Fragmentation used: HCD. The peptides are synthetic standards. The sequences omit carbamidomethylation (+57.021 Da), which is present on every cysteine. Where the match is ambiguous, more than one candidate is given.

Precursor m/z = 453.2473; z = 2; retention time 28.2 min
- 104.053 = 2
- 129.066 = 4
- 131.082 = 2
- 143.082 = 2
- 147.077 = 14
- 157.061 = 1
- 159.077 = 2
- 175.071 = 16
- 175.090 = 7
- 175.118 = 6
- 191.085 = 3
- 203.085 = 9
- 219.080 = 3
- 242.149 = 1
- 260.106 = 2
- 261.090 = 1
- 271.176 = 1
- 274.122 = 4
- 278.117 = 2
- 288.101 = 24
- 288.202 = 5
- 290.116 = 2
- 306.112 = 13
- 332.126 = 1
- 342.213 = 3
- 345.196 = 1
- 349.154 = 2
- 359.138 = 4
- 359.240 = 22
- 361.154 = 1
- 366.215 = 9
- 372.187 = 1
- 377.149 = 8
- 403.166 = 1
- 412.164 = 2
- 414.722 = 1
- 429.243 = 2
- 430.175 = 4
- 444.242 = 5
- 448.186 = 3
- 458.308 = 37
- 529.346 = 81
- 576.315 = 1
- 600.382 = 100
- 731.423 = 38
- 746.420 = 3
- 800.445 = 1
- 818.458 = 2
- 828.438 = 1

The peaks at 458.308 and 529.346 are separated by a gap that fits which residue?
Observed difference: 71.038. Matching residue: alanine (A). Residue mass: 71.037.

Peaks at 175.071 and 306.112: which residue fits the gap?
The residue matching the gap of 131.041 is methionine (M), residue mass 131.040.

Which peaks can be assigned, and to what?
y1 175.118
y2 288.202
y3 359.240
y4 458.308
y5 529.346
y6 600.382
y7 731.423
y7²⁺ 366.215
y8 818.458
b2 175.071
b3 306.112
b4 377.149
b5 448.186
y2-NH3 271.176
y3-NH3 342.213
y8-H2O 800.445
b2-H2O 157.061
b3-H2O 288.101
b4-H2O 359.138
b5-H2O 430.175
a2 147.077
a3 278.117
a4 349.154
p-H2O²⁺ 444.242
AA internal 143.082
MA-CO internal 175.090
SM-CO internal 191.085
MA internal 203.085
SM internal 219.080
AAV internal 242.149
MAA internal 274.122
SMA internal 290.116
SMAA internal 361.154
imm M 104.053

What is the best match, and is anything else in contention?
SSMAAVALR
Confidence in the match: 0.99

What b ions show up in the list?
b2, b3, b4 and b5.

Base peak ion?
The annotation at m/z 600.382 is y6, which stands for the last 6 residues (AAVALR), charge 1+.